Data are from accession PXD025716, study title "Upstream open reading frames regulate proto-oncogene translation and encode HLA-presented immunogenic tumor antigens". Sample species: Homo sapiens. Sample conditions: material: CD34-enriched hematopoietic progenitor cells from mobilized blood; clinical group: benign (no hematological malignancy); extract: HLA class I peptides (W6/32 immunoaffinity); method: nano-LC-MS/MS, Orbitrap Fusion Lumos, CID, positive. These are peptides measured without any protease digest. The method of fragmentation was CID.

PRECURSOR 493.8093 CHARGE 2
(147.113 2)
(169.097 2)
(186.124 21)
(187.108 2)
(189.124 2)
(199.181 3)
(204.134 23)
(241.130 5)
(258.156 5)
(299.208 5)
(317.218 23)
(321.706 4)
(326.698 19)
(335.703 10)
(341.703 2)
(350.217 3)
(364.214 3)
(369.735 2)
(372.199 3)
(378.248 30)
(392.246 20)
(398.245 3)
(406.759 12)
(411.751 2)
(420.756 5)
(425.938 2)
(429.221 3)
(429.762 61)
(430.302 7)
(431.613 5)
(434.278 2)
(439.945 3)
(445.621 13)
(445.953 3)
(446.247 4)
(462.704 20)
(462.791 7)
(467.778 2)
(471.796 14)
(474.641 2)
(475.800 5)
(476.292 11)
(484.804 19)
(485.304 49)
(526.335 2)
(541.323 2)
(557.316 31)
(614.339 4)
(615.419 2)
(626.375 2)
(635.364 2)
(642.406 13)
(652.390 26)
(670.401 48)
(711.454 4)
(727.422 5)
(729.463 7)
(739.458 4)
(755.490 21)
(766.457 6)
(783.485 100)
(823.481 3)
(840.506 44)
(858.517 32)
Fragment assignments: 147.113 -> y1, 186.124 -> y2-H2O, 187.108 -> y2-NH3, 204.134 -> y2, 241.130 -> b2-NH3, 258.156 -> b2, 299.208 -> y3-H2O, 317.218 -> y3, 326.698 -> b6-H2O^2+, 335.703 -> b6^2+, 372.199 -> b3, 392.246 -> b7^2+, 411.751 -> b8-H2O^2+, 420.756 -> b8^2+, 429.221 -> b4, 430.302 -> y4, 484.804 -> prec-H2O^2+, 557.316 -> b5, 615.419 -> y6, 642.406 -> a6, 652.390 -> b6-H2O, 670.401 -> b6, 729.463 -> y7, 755.490 -> a7, 766.457 -> b7-NH3, 783.485 -> b7, 823.481 -> b8-NH3, 840.506 -> b8
Call: TRNGKIIGK, probability 99%
Modifications: none; Calculated monoisotopic mass: 985.6033 Da; Share of listed intensity explained: 59%; Bond coverage: 7 of 8; Taxon: Homo sapiens